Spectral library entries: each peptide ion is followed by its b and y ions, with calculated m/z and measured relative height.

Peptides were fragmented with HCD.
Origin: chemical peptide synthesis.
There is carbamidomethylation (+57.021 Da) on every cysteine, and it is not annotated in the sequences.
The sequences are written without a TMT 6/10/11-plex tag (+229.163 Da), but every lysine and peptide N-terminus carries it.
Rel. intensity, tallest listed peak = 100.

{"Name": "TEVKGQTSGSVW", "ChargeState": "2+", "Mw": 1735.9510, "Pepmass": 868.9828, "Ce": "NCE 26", "masses": [1433.800, 1406.748, 1277.705, 1202.714, 1178.637, 973.608, 916.587, 821.379, 766.938, 717.404, 673.888, 645.377, 601.861, 559.329, 551.337, 460.260, 331.218, 304.166, 205.097], "heights": [3, 5, 5, 2, 4, 1, 5, 1, 100, 57, 9, 9, 9, 3, 6, 4, 3, 3, 2], "ann": ["b10", "y11", "y10", "b7", "y9", "b5", "b4", "y8", "b11++", "b10++", "b9++", "b8++", "b7++", "b3", "b6++", "b2", "b1", "y2", "y1"]}

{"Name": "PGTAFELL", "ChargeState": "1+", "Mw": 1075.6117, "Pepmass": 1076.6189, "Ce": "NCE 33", "masses": [945.524, 832.440, 703.398, 556.329, 485.292, 384.244, 327.223], "heights": [43, 100, 45, 60, 45, 18, 2], "ann": ["b7", "b6", "b5", "b4", "b3", "b2", "b1"]}

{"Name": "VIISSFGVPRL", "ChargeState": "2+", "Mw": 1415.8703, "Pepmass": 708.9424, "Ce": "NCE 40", "masses": [1088.646, 1032.629, 975.562, 933.561, 876.539, 862.478, 775.446, 729.471, 688.414, 642.439, 555.407, 541.346, 484.324, 442.323, 385.256, 329.239, 288.203, 271.176], "heights": [26, 8, 31, 35, 7, 26, 7, 18, 5, 15, 24, 6, 2, 55, 25, 100, 3, 24], "ann": ["y10", "b8", "y9", "b7", "b6", "y8", "y7", "b5", "y6", "b4", "b3", "y5", "y4", "b2", "y3", "b1", "y2", "y5++"]}

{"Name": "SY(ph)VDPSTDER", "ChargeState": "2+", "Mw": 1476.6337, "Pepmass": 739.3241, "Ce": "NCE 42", "masses": [1174.487, 774.327, 704.321, 659.300, 607.268, 560.232, 520.236, 419.188, 317.202, 304.162, 175.119], "heights": [1, 49, 70, 9, 1, 11, 2, 3, 15, 100, 39], "ann": ["b8", "b4", "y6", "b3", "y5", "b2", "y4", "y3", "b1", "y2", "y1"]}

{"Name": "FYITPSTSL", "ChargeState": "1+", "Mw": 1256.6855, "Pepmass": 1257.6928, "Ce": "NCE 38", "masses": [938.518, 754.434, 653.386, 605.314, 540.302, 504.266, 377.239, 320.182, 219.134], "heights": [1, 17, 39, 1, 100, 4, 78, 1, 2], "ann": ["b6", "b4", "b3", "y6", "b2", "y5", "b1", "y3", "y2"]}

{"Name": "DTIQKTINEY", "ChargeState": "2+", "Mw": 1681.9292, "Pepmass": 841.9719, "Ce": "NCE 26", "masses": [1338.747, 1237.699, 1145.693, 1124.615, 1044.645, 996.556, 751.435, 686.914, 629.892, 573.350, 559.329, 522.826, 446.245, 425.167, 345.197], "heights": [11, 5, 3, 11, 4, 9, 100, 46, 54, 27, 14, 16, 11, 3, 21], "ann": ["y9", "y8", "b6", "y7", "b5", "y6", "b9++", "b8++", "b7++", "b6++", "b3", "b5++", "b2", "y3", "b1"]}

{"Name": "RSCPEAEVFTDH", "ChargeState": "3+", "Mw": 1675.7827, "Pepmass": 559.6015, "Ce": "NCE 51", "masses": [1059.509, 930.466, 859.429, 633.334, 579.792, 530.258, 473.303, 465.737, 430.218, 386.271, 372.151, 365.697, 317.171, 271.104, 237.155, 193.639, 156.077], "heights": [6, 5, 13, 2, 1, 27, 10, 22, 64, 5, 5, 7, 4, 14, 2, 5, 100], "ann": ["b7", "b6", "b5", "b3", "b8++", "b7++", "b2", "b6++", "b5++", "b1", "y3", "b4++", "b3++", "y2", "b2++", "b1++", "y1"]}